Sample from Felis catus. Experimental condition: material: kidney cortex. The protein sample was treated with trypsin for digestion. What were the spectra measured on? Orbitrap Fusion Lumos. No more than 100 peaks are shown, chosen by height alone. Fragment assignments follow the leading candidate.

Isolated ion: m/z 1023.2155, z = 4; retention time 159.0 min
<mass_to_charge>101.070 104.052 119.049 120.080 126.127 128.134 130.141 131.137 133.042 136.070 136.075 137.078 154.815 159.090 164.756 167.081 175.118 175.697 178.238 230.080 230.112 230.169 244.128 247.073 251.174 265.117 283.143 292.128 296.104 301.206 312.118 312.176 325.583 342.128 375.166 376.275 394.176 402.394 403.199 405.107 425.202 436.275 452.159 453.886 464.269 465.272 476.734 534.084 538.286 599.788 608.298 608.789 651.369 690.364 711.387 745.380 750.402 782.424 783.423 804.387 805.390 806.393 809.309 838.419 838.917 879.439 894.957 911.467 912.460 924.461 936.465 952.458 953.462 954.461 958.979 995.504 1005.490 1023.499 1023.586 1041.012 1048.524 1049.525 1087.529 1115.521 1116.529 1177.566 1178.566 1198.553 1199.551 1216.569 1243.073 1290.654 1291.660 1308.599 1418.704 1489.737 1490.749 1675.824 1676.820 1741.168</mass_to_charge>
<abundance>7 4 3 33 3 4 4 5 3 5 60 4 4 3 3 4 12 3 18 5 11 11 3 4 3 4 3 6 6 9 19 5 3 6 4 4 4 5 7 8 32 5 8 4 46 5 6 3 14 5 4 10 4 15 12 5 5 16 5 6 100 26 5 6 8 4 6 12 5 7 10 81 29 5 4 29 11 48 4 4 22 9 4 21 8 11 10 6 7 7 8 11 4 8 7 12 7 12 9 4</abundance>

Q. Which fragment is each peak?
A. 805.390 is b5 | 952.458 is b6 | 136.075 is immonium Y | 464.269 is b2 | 120.080 is immonium F | 953.462 is b6 isotope | 806.393 is b5 isotope | 1048.524 is y9 | 1115.521 is b7 | 782.424 is y7 | 690.364 is b4 | 1489.737 is y13 | 911.467 is y8 | 711.387 is y6 | 1675.824 is y14 | 175.118 is y1 | 1177.566 is y10 | 1290.654 is y11 | 230.169 is intact tag | 230.112 is internal-TQ | 1178.566 is y10 isotope | 1676.820 is y14 isotope | 1049.525 is y9 isotope | 301.206 is b1 | 452.159 is internal-C(+57.02)YQ | 1116.529 is b7 isotope | 838.917 is y14++ isotope | 405.107 is internal-DEC(+57.02) | 924.461 is a6 | 1418.704 is y12 | 1199.551 is b8-H2O isotope | 1490.749 is y13 isotope | 101.070 is immonium Q | 1216.569 is b8 | 292.128 is internal-YQ | 838.419 is y14++ | 1198.553 is b8-H2O | 894.957 is y15++ | 342.128 is internal-PED | 436.275 is a2 | 745.380 is y13++ | 312.176 is y2 | 131.137 is reporter | 783.423 is y7 isotope | 954.461 is b6 2nd isotope | 465.272 is b2 isotope | 1087.529 is a7 | 958.979 is y16++ | 1291.660 is y11 isotope | 130.141 is reporter | 265.117 is internal-YT | 104.052 is immonium M | 247.073 is internal-MD | 137.078 is immonium Y isotope | 128.134 is reporter | 159.090 is immonium W | 126.127 is reporter | 133.042 is immonium C(cam)

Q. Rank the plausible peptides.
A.
* (+229.16)-AYPEDFYTQMMDEC(+57.02)YQIWAQLEHEAGTQLHR (prob. 99%)

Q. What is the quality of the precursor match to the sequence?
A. The deviation from the calculated m/z of 1023.2156 is -0.1 ppm.